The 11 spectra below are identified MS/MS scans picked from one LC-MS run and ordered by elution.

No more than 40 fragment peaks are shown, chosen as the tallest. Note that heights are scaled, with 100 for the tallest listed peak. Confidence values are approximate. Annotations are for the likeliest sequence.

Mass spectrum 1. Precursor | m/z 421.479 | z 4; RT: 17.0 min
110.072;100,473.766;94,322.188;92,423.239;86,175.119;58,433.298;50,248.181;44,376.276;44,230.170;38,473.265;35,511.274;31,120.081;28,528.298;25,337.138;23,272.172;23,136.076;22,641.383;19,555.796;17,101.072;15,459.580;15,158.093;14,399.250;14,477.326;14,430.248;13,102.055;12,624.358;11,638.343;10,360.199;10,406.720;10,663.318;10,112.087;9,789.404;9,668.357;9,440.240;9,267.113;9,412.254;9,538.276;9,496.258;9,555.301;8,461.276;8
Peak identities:
ion	m/z
y1 +K(tmt)	376.276
y2 +T	477.326
b2 +(tmt)-AE	430.248
b7^2	538.276
y4-18^2	360.199
Imm-E	102.055
Imm-H	110.072
whole tag	230.170
Likeliest peptide: (tmt)-AEIEHHEMTK(tmt)
Match confidence: fairly high
Stretches of unproven order: A1-E2, I3-E7

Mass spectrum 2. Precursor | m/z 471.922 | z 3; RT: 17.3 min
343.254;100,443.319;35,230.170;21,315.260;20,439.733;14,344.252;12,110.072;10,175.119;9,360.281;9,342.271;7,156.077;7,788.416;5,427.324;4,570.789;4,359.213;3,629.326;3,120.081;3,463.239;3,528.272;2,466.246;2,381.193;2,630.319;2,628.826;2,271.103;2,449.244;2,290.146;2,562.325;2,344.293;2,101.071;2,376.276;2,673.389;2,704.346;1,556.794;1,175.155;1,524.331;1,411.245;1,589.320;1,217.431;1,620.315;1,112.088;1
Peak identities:
ion	m/z
y1 +R	175.119
y3 +HV	411.245
y4 +L	524.331
y8^2	528.272
b1 +(tmt)-E	359.213
b4^2 +MRD	381.193
b7^2 +ELH	570.789
b8^2 +V	620.315
b3-17	629.326
precursor-17^3	466.246
Imm-H	110.072
Imm-R-17	112.088
whole tag	230.170
Likeliest peptide: (tmt)-EMRDELHVR
Match confidence: fairly high
Source protein: E3 UFM1-protein ligase 1 (Ufl1, B2GV24) | Stretches of unproven order: M2-D4

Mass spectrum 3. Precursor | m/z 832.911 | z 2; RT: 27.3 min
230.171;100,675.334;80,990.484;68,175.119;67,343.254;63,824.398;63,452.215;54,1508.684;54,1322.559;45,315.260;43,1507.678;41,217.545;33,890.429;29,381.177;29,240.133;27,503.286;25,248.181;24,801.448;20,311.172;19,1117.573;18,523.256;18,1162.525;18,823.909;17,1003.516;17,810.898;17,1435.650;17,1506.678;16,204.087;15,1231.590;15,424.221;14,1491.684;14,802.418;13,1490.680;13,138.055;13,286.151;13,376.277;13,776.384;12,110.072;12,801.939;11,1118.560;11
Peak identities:
ion	m/z
y1 +R	175.119
y8	990.484
y10 +GD	1162.525
y11 +C(cam)	1322.559
b1 +(tmt)-L	343.254
b2 +C(cam)	503.286
b4 +GD	675.334
b5 +T	776.384
b6 +N	890.429
b7 +L	1003.516
b8 +N	1117.573
b9 +N	1231.590
b11 +MQ	1490.680
y2-17	286.151
a1	315.260
precursor-18^2	823.909
precursor-17^2	824.398
whole tag	230.171
b11+i	1491.684
Likeliest peptide: (tmt)-LC(cam)GDTNLNNMQR
Match confidence: high
Stretches of unproven order: G3-D4, M10-Q11

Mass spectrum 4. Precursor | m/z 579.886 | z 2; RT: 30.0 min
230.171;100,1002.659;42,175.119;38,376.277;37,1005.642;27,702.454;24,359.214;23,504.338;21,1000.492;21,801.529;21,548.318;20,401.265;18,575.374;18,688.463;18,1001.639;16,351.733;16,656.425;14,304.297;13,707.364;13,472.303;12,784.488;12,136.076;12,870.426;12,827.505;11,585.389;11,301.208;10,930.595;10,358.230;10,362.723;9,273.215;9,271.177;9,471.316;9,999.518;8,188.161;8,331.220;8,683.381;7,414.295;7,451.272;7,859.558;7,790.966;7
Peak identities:
ion	m/z
y1 +K(tmt)	376.277
y3 +QA	575.374
y4 +L	688.463
b2 +(tmt)-GA	358.230
b3 +L	471.316
whole tag	230.171
Likeliest peptide: (tmt)-GALLQAK(tmt)
Match confidence: fairly high
Stretches of unproven order: G1-A2, Q5-A6

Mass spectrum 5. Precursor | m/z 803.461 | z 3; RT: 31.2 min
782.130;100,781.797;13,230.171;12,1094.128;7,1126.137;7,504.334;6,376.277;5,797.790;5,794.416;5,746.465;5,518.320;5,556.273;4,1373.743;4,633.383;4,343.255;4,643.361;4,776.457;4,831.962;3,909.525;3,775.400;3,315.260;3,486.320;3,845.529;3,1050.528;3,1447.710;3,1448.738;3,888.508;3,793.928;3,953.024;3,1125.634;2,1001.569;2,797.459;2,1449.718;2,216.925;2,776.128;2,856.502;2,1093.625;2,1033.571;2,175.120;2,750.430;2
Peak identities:
ion	m/z
y1 +K(tmt)	376.277
y2 +Q	504.334
y3 +E	633.383
y4 +L	746.465
y5 +V	845.529
y10	1373.743
y12^2 +SK(tmt)	909.525
y14^2 +M(ox)T	1033.571
b1 +(tmt)-L	343.255
b5^2	518.320
b11^2	831.962
b12^2 +L	888.508
b13^2 +E	953.024
y14-64^2	1001.569
a1	315.260
precursor-64^3	782.130
precursor-18^3	797.459
precursor-17^3	797.790
whole tag	230.171
Likeliest peptide: (tmt)-LM(ox)TSK(tmt)PQSSEVLEQK(tmt)
Match confidence: high
Source protein: NADH:ubiquinone oxidoreductase subunit V3 (Ndufv3, G3V644) | Stretches of unproven order: M2-T3, S4-K5, P6-E10

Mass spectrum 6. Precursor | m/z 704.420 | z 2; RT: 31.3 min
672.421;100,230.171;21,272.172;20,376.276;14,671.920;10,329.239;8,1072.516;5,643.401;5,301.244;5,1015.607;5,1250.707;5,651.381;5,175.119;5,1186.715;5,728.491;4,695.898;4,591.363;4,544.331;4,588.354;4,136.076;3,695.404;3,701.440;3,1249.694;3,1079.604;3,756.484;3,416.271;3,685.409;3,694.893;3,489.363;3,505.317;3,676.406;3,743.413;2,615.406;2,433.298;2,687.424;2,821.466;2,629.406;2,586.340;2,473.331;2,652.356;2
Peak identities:
ion	m/z
y1 +K(tmt)	376.276
y2 +E	505.317
y3 +M(ox)	652.356
y7	1079.604
b1 +(tmt)-V	329.239
b2 +S	416.271
b3 +Q	544.331
b4 +V	643.401
b5 +I	756.484
y3-64	588.354
y4-64	701.440
y7-64	1015.607
a1	301.244
a4	615.406
a5	728.491
precursor-64^2	672.421
precursor-17^2	695.898
whole tag	230.171
Likeliest peptide: (tmt)-VSQVIM(ox)EK(tmt)
Match confidence: high
Source protein: PC4 and SFRS1-interacting protein (Psip1, Q812D1) | Stretches of unproven order: none

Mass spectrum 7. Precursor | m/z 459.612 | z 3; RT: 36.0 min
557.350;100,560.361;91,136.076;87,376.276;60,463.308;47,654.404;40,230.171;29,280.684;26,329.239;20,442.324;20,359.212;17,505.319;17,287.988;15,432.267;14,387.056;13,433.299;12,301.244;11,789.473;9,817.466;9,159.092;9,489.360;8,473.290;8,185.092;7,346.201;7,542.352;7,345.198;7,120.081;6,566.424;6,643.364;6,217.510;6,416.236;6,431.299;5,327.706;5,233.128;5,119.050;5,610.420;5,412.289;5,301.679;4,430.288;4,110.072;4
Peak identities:
ion	m/z
y1 +K(tmt)	376.276
y2 +S	463.308
y3 +P	560.361
y3^2	280.684
b1 +(tmt)-V	329.239
b2 +L	442.324
b3 +D	557.350
b4 +P	654.404
b5 +Y	817.466
y3-18	542.352
a1	301.244
a5	789.473
internal PS	185.092
Imm-Y	136.076
whole tag	230.171
Likeliest peptide: (tmt)-VLDPYPSK(tmt)
Match confidence: high
Stretches of unproven order: none

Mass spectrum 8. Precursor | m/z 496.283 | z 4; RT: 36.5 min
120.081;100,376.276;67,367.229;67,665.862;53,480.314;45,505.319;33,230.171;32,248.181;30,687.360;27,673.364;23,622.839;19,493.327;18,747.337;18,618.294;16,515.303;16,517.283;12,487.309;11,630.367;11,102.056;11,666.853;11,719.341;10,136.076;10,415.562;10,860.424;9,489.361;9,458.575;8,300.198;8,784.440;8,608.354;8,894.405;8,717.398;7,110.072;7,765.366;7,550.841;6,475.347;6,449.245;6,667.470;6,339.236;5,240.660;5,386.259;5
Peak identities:
ion	m/z
y1 +K(tmt)	376.276
y2 +E	505.319
b2 +(tmt)-VG	386.259
b3 +E	515.303
b5^2 +LK(tmt)	493.327
b6^2 +D	550.841
b7^2 +D	608.354
b8^2 +D	665.862
a3	487.309
Imm-E	102.056
Imm-F	120.081
whole tag	230.171
Likeliest peptide: (tmt)-VGELK(tmt)DDDFEK(tmt)
Match confidence: high
Source protein: Dual specificity mitogen-activated protein kinase kinase 1 (Map2k1, Q01986) | Stretches of unproven order: V1-G2, L4-K5

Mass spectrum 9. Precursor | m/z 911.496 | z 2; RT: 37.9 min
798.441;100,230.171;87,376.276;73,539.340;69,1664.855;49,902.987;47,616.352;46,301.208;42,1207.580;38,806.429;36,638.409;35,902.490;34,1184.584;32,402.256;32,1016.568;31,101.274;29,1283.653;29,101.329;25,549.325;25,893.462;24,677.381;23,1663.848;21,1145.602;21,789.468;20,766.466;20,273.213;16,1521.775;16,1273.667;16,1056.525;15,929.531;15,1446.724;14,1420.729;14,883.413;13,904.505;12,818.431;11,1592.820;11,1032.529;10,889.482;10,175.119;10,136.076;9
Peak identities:
ion	m/z
y1 +K(tmt)	376.276
y2 +Y	539.340
y3 +V	638.409
y4 +Q	766.466
y5 +Y	929.531
y6 +S	1016.568
y7 +E	1145.602
y8 +Q	1273.667
y9 +F	1420.729
y10 +T	1521.775
b1 +(tmt)-A	301.208
b2 +T	402.256
b3 +F	549.325
b4 +Q	677.381
b5 +E	806.429
b6 +S	893.462
b7 +Y	1056.525
b8 +Q	1184.584
b9 +V	1283.653
b10 +Y	1446.724
a1	273.213
precursor-18^2	902.490
precursor-17^2	902.987
Imm-Y	136.076
whole tag	230.171
Likeliest peptide: (tmt)-ATFQESYQVYK(tmt)
Match confidence: high
Source protein: Arginyl-tRNA--protein transferase 1 (Ate1, A0A8I6AL43) | Stretches of unproven order: none

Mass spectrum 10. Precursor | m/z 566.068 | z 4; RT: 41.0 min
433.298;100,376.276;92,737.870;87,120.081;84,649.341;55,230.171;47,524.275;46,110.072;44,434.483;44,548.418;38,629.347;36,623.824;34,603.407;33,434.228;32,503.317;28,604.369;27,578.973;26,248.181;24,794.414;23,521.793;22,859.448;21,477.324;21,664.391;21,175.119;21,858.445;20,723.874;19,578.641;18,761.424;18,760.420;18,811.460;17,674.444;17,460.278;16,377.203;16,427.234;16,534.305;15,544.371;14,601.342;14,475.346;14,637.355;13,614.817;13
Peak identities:
ion	m/z
y1 +K(tmt)	376.276
y2 +G	433.298
y4 +GL	603.407
y5 +A	674.444
b9^2	623.824
b11^2 +PM	737.870
b12^2 +I	794.414
b14^2 +AG	858.445
b9-18^2	614.817
Imm-F	120.081
whole tag	230.171
Likeliest peptide: (tmt)-NFRPGTENTPMIAGLGK(tmt)
Match confidence: fairly high
Source protein: Selenocysteine lyase (Scly, Q68FT9) | Stretches of unproven order: N1-T9, P10-M11

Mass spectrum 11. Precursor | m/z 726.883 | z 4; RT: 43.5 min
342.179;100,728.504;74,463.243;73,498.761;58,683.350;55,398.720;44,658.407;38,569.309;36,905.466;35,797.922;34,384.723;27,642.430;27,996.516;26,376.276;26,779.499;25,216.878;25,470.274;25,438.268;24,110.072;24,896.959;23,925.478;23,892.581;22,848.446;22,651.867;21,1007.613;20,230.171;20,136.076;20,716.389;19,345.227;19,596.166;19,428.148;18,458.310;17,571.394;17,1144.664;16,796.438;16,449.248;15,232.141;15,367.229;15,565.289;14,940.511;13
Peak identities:
ion	m/z
y2 +GR	232.141
y3 +L	345.227
y4 +I	458.310
y5 +L	571.394
y6 +A	642.430
y7 +H	779.499
y8 +I	892.581
y9 +D	1007.613
y10 +H	1144.664
y12^2 +GT	651.867
y13^2 +E	716.389
y14^2 +Y	797.922
y15^2 +T	848.446
y16^2 +N	905.466
b1 +(tmt)-H	367.229
b2 +A	438.268
b3 +M	569.309
b4 +N	683.350
b4^2	342.179
b5 +L	796.438
b5^2	398.720
b6 +E	925.478
b6^2	463.243
b7 +A	996.516
b7^2	498.761
y16-17^2	896.959
Imm-H	110.072
Imm-Y	136.076
whole tag	230.171
Likeliest peptide: (tmt)-HAMNLEAVNTYEGTHDIHALILGR
Match confidence: high
Source protein: Glutaryl-CoA dehydrogenase, mitochondrial (Gcdh, A6IY64) | Stretches of unproven order: G13-T14, G23-R24

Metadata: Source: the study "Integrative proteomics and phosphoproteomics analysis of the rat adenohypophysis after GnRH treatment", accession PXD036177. Sample from Rattus norvegicus. Adenohypophysis lysed in 8 M urea, reduced, alkylated, trypsin digested, TMT labelled, high-pH reverse-phase fractionated, IMAC phosphopeptide enrichment; EASY-nLC 1200 nanoLC coupled to Q Exactive HF-X, DDA, MaxQuant. Sample details: material: adenohypophysis; multiplexed conditions: negative control and GnRH (gonadorelin) treated. enzyme=trypsin. The technique used to fragment the peptides was HCD.